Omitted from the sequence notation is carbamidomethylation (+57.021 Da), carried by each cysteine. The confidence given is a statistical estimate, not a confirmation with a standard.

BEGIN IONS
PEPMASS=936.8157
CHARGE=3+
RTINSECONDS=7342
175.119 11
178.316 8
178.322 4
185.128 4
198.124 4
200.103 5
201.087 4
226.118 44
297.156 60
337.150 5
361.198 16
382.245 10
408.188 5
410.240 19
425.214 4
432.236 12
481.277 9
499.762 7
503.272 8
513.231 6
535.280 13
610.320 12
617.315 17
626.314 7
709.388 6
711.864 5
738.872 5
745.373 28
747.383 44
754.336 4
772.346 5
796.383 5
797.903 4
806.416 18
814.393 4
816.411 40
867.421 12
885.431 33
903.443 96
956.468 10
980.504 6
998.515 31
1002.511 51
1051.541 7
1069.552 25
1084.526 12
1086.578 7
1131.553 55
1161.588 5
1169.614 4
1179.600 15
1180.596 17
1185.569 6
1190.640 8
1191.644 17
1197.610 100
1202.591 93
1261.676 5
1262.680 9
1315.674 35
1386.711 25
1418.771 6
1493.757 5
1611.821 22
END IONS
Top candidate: LPDATQSTALAQPQAIAEVSAQNAAWR (0.99)
Modified residues: none | Chemical formula: C121H194N36O41 | Explained intensity: 83% | Bonds covered: 19 of 26 | Precursor neutral mass: 2807.425 Da
Ions assigned: [(175.12, "y1"), (361.20, "y2"), (432.24, "y3"), (503.27, "y4"), (617.32, "y5"), (745.37, "y6"), (816.41, "y7"), (903.44, "y8"), (1002.51, "y9"), (1131.55, "y10"), (1202.59, "y11"), (1315.67, "y12"), (1386.71, "y13"), (1611.82, "y15"), (806.42, "y15++"), (626.31, "b6"), (814.39, "b8"), (885.43, "b9"), (998.52, "b10"), (1069.55, "b11"), (1197.61, "b12"), (1493.76, "b15"), (1185.57, "y11-NH3"), (797.90, "y15-NH3++"), (796.38, "b8-H2O"), (867.42, "b9-H2O"), (980.50, "b10-H2O"), (1051.54, "b11-H2O"), (1179.60, "b12-H2O"), (1169.61, "a12"), (185.13, "int. AL"), (198.12, "int. QP-CO"), (200.10, "int. AQ"), (201.09, "int. AE"), (226.12, "int. QP"), (297.16, "int. AQP"), (410.24, "int. LAQP"), (425.21, "int. AQPQ"), (481.28, "int. PQAIA"), (513.23, "int. PDATQ"), (610.32, "int. PQAIAE"), (1180.60, "b12-H2O isotope")]

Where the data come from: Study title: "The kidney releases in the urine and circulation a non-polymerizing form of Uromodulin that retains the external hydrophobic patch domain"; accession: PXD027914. Recorded for this sample: organism: Homo sapiens; method: Orbitrap Fusion Lumos, trypsin digest, EThcD. The peptides come from proteins digested with trypsin. Fragmentation by HCD.